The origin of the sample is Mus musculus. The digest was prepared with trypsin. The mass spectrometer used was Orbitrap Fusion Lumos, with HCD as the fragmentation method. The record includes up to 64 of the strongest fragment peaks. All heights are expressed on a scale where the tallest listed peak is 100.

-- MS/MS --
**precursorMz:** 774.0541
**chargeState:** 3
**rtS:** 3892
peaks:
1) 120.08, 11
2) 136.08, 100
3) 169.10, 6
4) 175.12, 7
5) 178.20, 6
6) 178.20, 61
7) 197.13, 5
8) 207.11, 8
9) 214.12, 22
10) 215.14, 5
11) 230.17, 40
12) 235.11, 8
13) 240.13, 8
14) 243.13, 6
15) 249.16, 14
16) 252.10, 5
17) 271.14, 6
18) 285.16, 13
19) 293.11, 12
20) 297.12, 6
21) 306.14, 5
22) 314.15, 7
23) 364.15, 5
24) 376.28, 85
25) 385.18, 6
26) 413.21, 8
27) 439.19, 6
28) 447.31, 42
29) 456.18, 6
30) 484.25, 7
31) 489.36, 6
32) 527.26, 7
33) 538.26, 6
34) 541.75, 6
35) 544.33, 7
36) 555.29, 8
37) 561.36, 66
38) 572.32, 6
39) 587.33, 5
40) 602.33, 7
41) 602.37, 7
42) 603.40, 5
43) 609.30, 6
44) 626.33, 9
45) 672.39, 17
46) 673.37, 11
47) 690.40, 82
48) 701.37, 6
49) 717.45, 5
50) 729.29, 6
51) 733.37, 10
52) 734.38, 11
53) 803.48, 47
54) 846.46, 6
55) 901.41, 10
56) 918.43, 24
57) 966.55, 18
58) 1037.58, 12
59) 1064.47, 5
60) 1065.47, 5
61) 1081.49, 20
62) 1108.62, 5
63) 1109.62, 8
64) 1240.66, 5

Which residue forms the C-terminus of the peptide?
K, that is, lysine.

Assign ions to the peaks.
376.28: y1 +K[TMT6plex], 447.31: y2 +A, 561.36: y3 +N, 690.40: y4 +E, 803.48: y5 +I, 966.55: y6 +Y, 1037.58: y7 +A, 1108.62: y8 +A, 214.12: b2 +VN, 285.16: b3 +A, 413.21: b4 +Q, 484.25: b5 +A, 555.29: b6 +A, 626.33: b7 +A, 918.43: b9 +YE, 1081.49: b10 +Y, 544.33: y3-17, 672.39: y4-18, 673.37: y4-17, 538.26: b6-17, 609.30: b7-17, 901.41: b9-17, 1064.47: b10-17, 207.11: internal-AY-28, 215.14: internal-IE-28, 235.11: internal-AY, 243.13: internal-IE, 271.14: internal-AQA, 293.11: internal-YE, 306.14: internal-AAY, 314.15: internal-NAQ, 364.15: internal-AYE, 385.18: internal-NAQA, 456.18: internal-YEY, 136.08: immonium Y, 230.17: cleaved tag, 1065.47: b10-17 iso1

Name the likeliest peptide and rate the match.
{"VNAQAAAYEYMAAYIENAK[TMT6plex]": "secure, 99%"}